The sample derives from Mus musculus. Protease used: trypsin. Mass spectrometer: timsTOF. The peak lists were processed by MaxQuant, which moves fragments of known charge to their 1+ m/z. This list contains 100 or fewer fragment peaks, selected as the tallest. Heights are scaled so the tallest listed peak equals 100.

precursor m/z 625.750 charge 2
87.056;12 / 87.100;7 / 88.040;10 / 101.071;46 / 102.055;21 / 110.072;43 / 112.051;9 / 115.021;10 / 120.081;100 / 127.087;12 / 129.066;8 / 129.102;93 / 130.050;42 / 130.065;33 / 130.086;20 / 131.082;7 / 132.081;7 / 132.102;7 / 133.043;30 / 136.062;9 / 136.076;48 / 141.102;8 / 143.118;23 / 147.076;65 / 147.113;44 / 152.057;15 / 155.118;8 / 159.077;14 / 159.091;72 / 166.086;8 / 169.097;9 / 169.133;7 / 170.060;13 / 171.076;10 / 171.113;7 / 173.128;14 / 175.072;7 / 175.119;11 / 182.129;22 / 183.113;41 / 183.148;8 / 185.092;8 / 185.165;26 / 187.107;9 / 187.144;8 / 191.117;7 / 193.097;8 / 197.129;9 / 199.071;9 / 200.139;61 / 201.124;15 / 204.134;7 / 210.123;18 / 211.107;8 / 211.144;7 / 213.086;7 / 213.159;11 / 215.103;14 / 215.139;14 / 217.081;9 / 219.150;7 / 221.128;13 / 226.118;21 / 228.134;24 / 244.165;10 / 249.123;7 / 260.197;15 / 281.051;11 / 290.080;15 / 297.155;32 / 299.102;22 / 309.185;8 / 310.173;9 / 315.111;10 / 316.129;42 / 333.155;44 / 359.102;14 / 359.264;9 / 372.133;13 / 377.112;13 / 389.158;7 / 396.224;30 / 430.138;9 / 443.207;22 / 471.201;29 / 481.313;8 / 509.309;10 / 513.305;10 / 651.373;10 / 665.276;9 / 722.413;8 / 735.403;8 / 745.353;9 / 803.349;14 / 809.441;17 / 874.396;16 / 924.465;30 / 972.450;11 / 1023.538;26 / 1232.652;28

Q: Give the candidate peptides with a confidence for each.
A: C(cam)ESAPGC(cam)GVWQ, probability 0.99

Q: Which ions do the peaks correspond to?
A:
101.071 imm(Q)
102.055 imm(E)
129.066 y1-H2O
130.050 y1-NH3
133.043 a1
147.076 y1
159.091 imm(W)
226.118 internal-APG
290.080 b2
315.111 internal-PGC(cam)
316.129 y2-NH3
333.155 y2
359.102 b3-H2O
372.133 internal-PGC(cam)G
377.112 b3
430.138 b4-H2O
471.201 internal-PGC(cam)GV
803.349 y7

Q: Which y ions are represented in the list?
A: y1, y2 and y7.

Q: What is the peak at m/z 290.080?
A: The ion at m/z 290.080 is b2, corresponding to the first 2 residues (CE), charge 1+.